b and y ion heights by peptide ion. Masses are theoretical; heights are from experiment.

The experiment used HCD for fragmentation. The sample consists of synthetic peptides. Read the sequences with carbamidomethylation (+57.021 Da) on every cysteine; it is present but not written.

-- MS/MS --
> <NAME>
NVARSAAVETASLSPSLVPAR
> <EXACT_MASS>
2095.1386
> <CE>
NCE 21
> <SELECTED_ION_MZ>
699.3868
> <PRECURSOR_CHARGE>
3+
idx ProductMz intensity ion
1 214.119 3 b(2)
2 343.209 27 y(3)
3 370.227 30 y(7)++
4 413.743 14 y(8)++
5 442.277 7 y(4)
6 449.741 5 b(9)++
7 470.285 5 y(9)++
8 500.265 9 b(10)++
9 535.783 11 b(11)++
10 555.361 3 y(5)
11 579.299 22 b(12)++
12 635.841 12 b(13)++
13 642.393 5 y(6)
14 670.363 17 b(7)
15 679.357 40 b(14)++
16 739.446 100 y(7)
17 769.432 14 b(8)
18 771.400 5 b(16)++
19 826.478 62 y(8)
20 828.452 19 y(17)++
21 877.476 6 b(18)++
22 898.474 9 b(9)
23 939.562 7 y(9)
24 999.522 3 b(10)
25 1026.594 13 y(10)
26 1070.559 6 b(11)
27 1157.591 6 b(12)
28 1270.675 5 b(13)
29 1357.707 9 b(14)

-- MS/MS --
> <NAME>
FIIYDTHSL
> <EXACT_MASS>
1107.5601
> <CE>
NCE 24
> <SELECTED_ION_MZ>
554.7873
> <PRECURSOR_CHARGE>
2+
idx ProductMz intensity ion
1 110.071 1 H immonium
2 132.102 1 y(1)
3 219.134 1 y(2)
4 261.160 69 b(2)
5 356.193 4 y(3)
6 368.169 1 y(6)++
7 374.244 11 b(3)
8 424.711 13 y(7)++
9 445.724 1 b(7)++
10 457.241 7 y(4)
11 481.253 2 y(8)++
12 489.240 1 b(8)++
13 572.267 13 y(5)
14 652.334 1 b(5)
15 735.331 49 y(6)
16 753.382 1 b(6)
17 848.415 100 y(7)
18 890.441 1 b(7)
19 961.499 4 y(8)
20 977.473 1 b(8)

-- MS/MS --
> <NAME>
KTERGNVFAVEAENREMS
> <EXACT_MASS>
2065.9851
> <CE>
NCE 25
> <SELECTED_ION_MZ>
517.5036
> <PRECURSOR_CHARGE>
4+
idx ProductMz intensity ion
1 106.050 54 y(1)
2 237.090 4 y(2)
3 411.219 4 b(11)+++
4 418.682 9 y(7)++
5 434.898 6 b(12)+++
6 466.751 17 b(8)++
7 502.270 87 b(9)++
8 551.804 83 b(10)++
9 567.960 12 b(15)+++
10 572.315 7 b(5)
11 610.975 100 b(16)+++
12 616.325 71 b(11)++
13 636.277 31 y(5)
14 651.844 31 b(12)++
15 654.655 22 b(17)+++
16 765.320 21 y(6)
17 836.357 20 y(7)
18 915.958 16 b(16)++
19 965.399 5 y(8)
20 1003.532 5 b(9)

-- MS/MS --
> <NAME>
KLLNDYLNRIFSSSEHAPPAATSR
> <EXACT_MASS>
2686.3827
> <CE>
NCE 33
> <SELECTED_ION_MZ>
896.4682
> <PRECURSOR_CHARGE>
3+
idx ProductMz intensity ion
1 175.119 15 y(1)
2 242.186 4 b(2)
3 262.151 2 y(2)
4 301.666 5 y(6)++
5 350.193 18 y(7)++
6 355.270 4 b(3)
7 434.236 3 y(4)
8 454.241 4 y(9)++
9 505.273 3 y(5)
10 584.340 4 b(5)
11 602.326 15 y(6)
12 699.378 100 y(7)
13 770.416 32 y(8)
14 826.444 3 b(14)++
15 857.437 3 y(16)++
16 890.965 3 b(15)++
17 907.474 11 y(9)
18 914.458 4 y(17)++
19 959.495 16 b(16)++
20 971.000 3 y(18)++
21 995.013 12 b(17)++
22 1036.517 2 y(10)
23 1052.532 16 y(19)++
24 1110.046 7 y(20)++
25 1123.549 2 y(11)
26 1167.067 10 y(21)++
27 1223.609 15 y(22)++
28 1280.151 5 y(23)++

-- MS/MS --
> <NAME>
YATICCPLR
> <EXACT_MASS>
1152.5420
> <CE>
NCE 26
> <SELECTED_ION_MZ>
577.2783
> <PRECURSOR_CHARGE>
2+
idx ProductMz intensity ion
1 175.119 14 y(1)
2 235.108 55 b(2)
3 336.155 26 b(3)
4 353.162 7 y(5)++
5 385.256 41 y(3)
6 409.704 6 y(6)++
7 449.239 4 b(4)
8 460.228 31 y(7)++
9 495.747 4 y(8)++
10 545.286 27 y(4)
11 705.317 100 y(5)
12 769.301 3 b(6)
13 818.401 42 y(6)
14 919.449 100 y(7)
15 990.486 23 y(8)

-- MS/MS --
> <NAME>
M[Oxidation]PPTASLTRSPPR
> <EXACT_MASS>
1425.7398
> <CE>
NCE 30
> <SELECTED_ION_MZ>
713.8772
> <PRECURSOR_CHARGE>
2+
idx ProductMz intensity ion
1 175.119 61 y(1)
2 369.224 100 y(3)
3 456.257 43 y(4)
4 591.833 61 y(11)++
5 640.359 84 y(12)++
6 971.498 26 b(9)
7 984.559 22 y(9)
8 1058.530 29 b(10)
9 1182.659 44 y(11)